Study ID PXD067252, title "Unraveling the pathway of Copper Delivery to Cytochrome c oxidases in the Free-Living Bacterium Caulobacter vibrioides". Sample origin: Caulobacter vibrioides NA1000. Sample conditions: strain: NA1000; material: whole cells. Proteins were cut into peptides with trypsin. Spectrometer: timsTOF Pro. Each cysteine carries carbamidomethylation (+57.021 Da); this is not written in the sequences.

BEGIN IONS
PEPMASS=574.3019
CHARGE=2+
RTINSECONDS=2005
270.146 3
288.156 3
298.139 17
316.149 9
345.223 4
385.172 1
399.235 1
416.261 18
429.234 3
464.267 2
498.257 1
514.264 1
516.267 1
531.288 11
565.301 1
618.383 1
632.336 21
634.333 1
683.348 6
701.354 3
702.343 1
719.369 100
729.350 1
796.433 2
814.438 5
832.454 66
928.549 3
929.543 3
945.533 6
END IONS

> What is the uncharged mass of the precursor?
The value is 1146.589 Da, the product of (m/z − 1.00728) and 2.

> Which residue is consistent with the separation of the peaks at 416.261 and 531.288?
For a gap of 115.027, the match is aspartate (D), with residue mass 115.027.

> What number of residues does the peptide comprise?
It contains 11 residues.

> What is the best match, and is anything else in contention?
1) DSILSTDAGLR (99%)

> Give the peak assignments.
345.223	y3 +GLR
416.261	y4 +A
531.288	y5 +D
632.336	y6 +T
719.369	y7 +S
832.454	y8 +L
945.533	y9 +I
316.149	b3 +DSI
429.234	b4 +L
516.267	b5 +S
399.235	y4-NH3
514.264	y5-NH3
701.354	y7-H2O
702.343	y7-NH3
814.438	y8-H2O
464.267	y9-H2O++
298.139	b3-H2O
498.257	b5-H2O
288.156	a3
565.301	precursor-H2O++

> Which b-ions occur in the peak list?
b3, b4 and b5.